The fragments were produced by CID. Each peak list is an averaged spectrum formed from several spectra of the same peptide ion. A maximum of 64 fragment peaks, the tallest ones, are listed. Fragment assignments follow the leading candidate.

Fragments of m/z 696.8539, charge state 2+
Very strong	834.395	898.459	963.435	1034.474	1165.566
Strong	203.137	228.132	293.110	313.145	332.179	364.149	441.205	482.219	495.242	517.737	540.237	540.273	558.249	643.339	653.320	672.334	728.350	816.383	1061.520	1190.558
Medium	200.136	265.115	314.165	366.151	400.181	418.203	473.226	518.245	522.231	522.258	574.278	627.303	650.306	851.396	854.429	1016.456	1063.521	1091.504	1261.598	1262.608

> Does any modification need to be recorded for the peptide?
Modifications to report: none.

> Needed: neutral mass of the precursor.
That works out to 1391.693 Da: (m/z − 1.00728) × 2.

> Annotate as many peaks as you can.
200.136 (a3); 203.137 (y2); 228.132 (b3); 313.145 (int. PSGA); 314.165 (y3-H2O); 332.179 (y3); 364.149 (int. YEA); 400.181 (int. PSGAS); 495.242 (y4); 522.258 (b7-H2O); 540.273 (b7); 627.303 (b8); 728.350 (b9); 898.459 (b11); 1061.520 (b12); 1165.566 (y12); 1190.558 (b13); 1261.598 (b14); 1262.608 (b14 isotope)

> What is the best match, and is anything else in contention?
1. GAVPSGASTGIYEAL [almost certain]

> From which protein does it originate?
Enolase 1 (ENO1, P26301), residues 36 to 50.

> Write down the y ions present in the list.
y2, y3, y4 and y12.

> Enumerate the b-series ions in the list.
b3, b7, b8, b9, b11, b12, b13 and b14.